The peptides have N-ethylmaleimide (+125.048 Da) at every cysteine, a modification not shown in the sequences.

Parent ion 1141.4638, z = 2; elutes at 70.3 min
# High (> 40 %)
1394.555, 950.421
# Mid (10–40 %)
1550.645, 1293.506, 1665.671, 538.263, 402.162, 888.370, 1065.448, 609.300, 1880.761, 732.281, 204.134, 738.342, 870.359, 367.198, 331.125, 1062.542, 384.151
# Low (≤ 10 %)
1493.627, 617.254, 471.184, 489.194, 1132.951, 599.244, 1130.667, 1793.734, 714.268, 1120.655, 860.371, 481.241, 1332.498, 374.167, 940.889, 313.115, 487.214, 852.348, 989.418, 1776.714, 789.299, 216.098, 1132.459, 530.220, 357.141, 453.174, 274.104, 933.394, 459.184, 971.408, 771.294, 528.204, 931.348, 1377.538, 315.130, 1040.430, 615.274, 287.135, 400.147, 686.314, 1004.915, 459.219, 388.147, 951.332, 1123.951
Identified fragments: {"204.134": "y(2) +GK", "367.198": "y(3) +Y", "481.241": "y(4) +N", "538.263": "y(5) +G", "609.300": "y(6) +A", "738.342": "y(7) +E", "950.421": "y(9) +PD", "1065.448": "y(10) +D", "1293.506": "y(11) +C", "1394.555": "y(12) +T", "1493.627": "y(13) +V", "1550.645": "y(14) +G", "1665.671": "y(15) +D", "1793.734": "y(16) +Q", "1880.761": "y(17) +S", "940.889": "y(17)^2", "1004.915": "y(19)^2 +GA", "1040.430": "y(20)^2 +A", "274.104": "b(3) +SDA", "331.125": "b(4) +G", "402.162": "b(5) +A", "489.194": "b(6) +S", "617.254": "b(7) +Q", "732.281": "b(8) +D", "789.299": "b(9) +G", "888.370": "b(10) +V", "989.418": "b(11) +T", "1332.498": "b(13) +CD", "933.394": "y(9)-NH3", "1377.538": "y(12)-NH3", "1776.714": "y(16)-NH3", "313.115": "b(4)-H2O", "384.151": "b(5)-H2O", "471.184": "b(6)-H2O", "599.244": "b(7)-H2O", "714.268": "b(8)-H2O", "771.294": "b(9)-H2O", "870.359": "b(10)-H2O", "971.408": "b(11)-H2O", "374.167": "a(5)", "860.371": "a(10)", "1132.459": "prec-H2O^2", "1132.951": "prec-NH3^2", "216.098": "SQ internal", "287.135": "ASQ internal", "315.130": "DAGA internal", "388.147": "SQDG internal"}
ID: SDAGASQDGVTCDPDEAGNYGK
Certainty: very high, 99%
Chemical formula: C91H136N26O41S
Calculated mass: 2280.9077 Da
Share of listed intensity explained: 89%
Backbone bonds with an ion: 18 of 21
Measured neutral mass: 2280.913 Da

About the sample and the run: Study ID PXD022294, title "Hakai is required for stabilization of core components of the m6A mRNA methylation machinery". The sample under study is from Drosophila melanogaster. Experimental condition: strain: S2R+; material: cells; silac mix: Hakai knockdown (heavy) vs lacZ control knockdown (light), forward. Digestion was done with trypsin. Fragmentation: HCD; instrument: Q Exactive Plus.